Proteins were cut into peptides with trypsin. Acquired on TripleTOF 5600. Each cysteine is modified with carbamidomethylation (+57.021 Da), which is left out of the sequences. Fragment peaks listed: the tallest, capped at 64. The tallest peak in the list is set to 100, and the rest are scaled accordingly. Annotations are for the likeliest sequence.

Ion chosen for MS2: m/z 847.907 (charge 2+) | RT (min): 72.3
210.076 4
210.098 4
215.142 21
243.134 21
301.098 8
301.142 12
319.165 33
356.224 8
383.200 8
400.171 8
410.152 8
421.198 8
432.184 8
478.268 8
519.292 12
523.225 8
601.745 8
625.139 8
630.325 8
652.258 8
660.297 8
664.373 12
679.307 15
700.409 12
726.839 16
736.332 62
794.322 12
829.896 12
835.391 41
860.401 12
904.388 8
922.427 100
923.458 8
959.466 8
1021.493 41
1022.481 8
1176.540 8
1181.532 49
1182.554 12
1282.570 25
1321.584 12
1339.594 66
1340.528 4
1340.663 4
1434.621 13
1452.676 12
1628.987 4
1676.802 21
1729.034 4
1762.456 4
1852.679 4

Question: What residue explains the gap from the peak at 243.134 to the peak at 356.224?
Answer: The gap equals 113.090 and corresponds to leucine or isoleucine (L/I), which has a residue mass of 113.084.

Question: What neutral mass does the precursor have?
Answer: 1693.799 Da, where the mass equals 2 times (m/z − 1.00728).

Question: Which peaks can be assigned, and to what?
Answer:
y3 +DGK	319.165
y6 +CTV	679.307
y7 +G	736.332
y8 +V	835.391
y9 +S	922.427
y10 +V	1021.493
y11 +C	1181.532
y12 +T	1282.570
y13 +G	1339.594
y14 +L	1452.676
y14^2	726.839
b2 +EI	243.134
b3 +L	356.224
b11	1176.540
y13-18	1321.584
a2	215.142

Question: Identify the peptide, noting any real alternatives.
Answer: EILGTCVSVGCTVDGK (almost certain, 99%)

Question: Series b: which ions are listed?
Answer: b2, b3 and b11.

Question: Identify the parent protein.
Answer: Large ribosomal subunit protein uL11z (RPL12A, P50883), residues 132 to 147; number of other genes with the same peptide: 2.

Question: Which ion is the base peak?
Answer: The annotation at m/z 922.427 is y9, which stands for the last 9 residues (SVGCTVDGK), charge 1+.

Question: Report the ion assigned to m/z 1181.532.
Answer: m/z 1181.532 corresponds to y11, i.e. the last 11 residues (CVSVGCTVDGK), charge 1+.